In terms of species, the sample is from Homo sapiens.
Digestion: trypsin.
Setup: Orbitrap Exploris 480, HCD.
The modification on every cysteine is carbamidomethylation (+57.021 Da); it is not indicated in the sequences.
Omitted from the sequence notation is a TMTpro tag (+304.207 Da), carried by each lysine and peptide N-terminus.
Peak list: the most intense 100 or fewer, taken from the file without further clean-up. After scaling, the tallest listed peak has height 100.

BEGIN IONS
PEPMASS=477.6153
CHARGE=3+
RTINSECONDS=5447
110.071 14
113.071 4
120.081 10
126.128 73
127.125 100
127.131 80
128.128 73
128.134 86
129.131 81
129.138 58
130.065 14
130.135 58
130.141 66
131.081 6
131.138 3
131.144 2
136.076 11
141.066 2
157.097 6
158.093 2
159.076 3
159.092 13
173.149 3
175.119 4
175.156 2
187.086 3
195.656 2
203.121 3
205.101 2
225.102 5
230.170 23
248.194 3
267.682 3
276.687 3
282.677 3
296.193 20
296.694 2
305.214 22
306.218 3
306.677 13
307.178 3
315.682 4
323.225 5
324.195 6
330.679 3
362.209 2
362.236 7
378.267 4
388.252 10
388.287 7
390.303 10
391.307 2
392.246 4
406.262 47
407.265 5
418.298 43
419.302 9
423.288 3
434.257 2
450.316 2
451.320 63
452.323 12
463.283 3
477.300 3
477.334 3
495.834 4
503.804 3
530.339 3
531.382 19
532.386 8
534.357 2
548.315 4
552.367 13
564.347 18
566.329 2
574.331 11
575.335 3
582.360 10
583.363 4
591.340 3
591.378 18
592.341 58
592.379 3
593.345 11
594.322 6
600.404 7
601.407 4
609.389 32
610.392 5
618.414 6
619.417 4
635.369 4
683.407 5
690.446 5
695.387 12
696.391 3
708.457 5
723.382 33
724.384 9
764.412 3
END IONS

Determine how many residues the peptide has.
Peptide length = 7 residues.

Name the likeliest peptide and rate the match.
1. TWMVGTK (0.99)

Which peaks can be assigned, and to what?
126.128: reporter ion, 127.125: reporter ion, 127.131: reporter ion, 128.128: reporter ion, 128.134: reporter ion, 129.131: reporter ion, 129.138: reporter ion, 130.135: reporter ion, 130.141: reporter ion, 131.081: GT-CO internal, 131.138: reporter ion, 131.144: reporter ion, 141.066: GT-H2O internal, 157.097: VG internal, 159.076: GT internal, 159.092: imm W, 267.682: y2-H2O++, 276.687: y2++, 296.193: y3-H2O++, 296.694: y3-H2O++ iso1, 305.214: tag ion, 306.218: tag ion iso1, 378.267: a1+, 406.262: b1+, 407.265: b1+ iso1, 451.320: y1+, 452.323: y1+ iso1, 534.357: y2-H2O+, 552.367: y2+, 564.347: a2+, 574.331: b2-H2O+, 575.335: b2-H2O+ iso1, 591.378: y3-H2O+, 592.341: b2+, 592.379: y3-H2O+ iso1, 593.345: b2+ iso1, 609.389: y3+, 610.392: y3+ iso1, 690.446: y4-H2O+, 695.387: a3+, 696.391: a3+ iso1, 708.457: y4+, 723.382: b3+, 724.384: b3+ iso1

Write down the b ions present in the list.
b1, b2 and b3.

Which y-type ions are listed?
y1, y2, y3 and y4.